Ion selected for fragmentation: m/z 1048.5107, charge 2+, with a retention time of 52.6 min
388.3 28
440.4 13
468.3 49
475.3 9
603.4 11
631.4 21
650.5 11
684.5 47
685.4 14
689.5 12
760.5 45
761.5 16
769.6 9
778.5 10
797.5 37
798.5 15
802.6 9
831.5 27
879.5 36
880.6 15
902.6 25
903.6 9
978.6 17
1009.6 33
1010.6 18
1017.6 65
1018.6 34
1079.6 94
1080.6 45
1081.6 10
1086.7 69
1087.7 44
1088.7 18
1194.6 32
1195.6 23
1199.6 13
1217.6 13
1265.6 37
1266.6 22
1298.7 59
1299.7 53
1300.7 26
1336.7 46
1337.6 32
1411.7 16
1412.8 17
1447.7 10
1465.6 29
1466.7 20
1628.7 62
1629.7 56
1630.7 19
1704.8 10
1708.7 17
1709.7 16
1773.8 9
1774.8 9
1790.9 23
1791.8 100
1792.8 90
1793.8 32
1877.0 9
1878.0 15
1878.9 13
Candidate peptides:
  (+304.21)-YYEAADTVTQFDNVR - very strong, 99%
Modifications: an iTRAQ 8-plex tag on the N-terminus | Molecular formula: C86[13C]7H138N23[15N]O31 | Precursor mass error: -4.6 ppm | Cleavages seen: 11 of 14 | Protein match: SWI/SNF related, matrix associated, actin dependent regulator of chromatin, subfamily c, member 2 (Smarcc2, D4A510) | Measured neutral mass: 2095.007 Da
Assigned peaks:
- 388.3: y_3
- 440.4: a_1
- 468.3: b_1
- 603.4: a_2
- 631.4: b_2
- 650.5: y_5
- 760.5: b_3
- 761.5: b_3 iso1
- 778.5: y_6
- 831.5: b_4
- 879.5: y_7
- 880.6: y_7 iso1
- 902.6: b_5
- 903.6: b_5 iso1
- 978.6: y_8
- 1017.6: b_6
- 1018.6: b_6 iso1
- 1079.6: y_9
- 1080.6: y_9 iso1
- 1194.6: y_10
- 1195.6: y_10 iso1
- 1199.6: b_8-H2O
- 1217.6: b_8
- 1265.6: y_11
- 1266.6: y_11 iso1
- 1336.7: y_12
- 1337.6: y_12 iso1
- 1447.7: y_13-H2O
- 1465.6: y_13
- 1466.7: y_13 iso1
- 1628.7: y_14
- 1629.7: y_14 iso1

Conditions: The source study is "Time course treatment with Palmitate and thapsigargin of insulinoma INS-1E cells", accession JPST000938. Sample origin: Rattus rattus. Rat INS-1E insulinoma cells were treated with palmitate or thapsigargin over a time course (0, 4, 16, 24 h) in biological duplicate, each set labelled with iTRAQ 8-plex. The study maps the beta-cell proteome response to lipotoxicity and ER stress. Conditions of this sample: material: INS-1E insulinoma cells; strain: INS-1E. Enzyme used for proteolysis: trypsin. Fragment spectra were generated by CID and measured on LTQ Orbitrap Velos. Expect fragment mass errors of up to 0.5 m/z.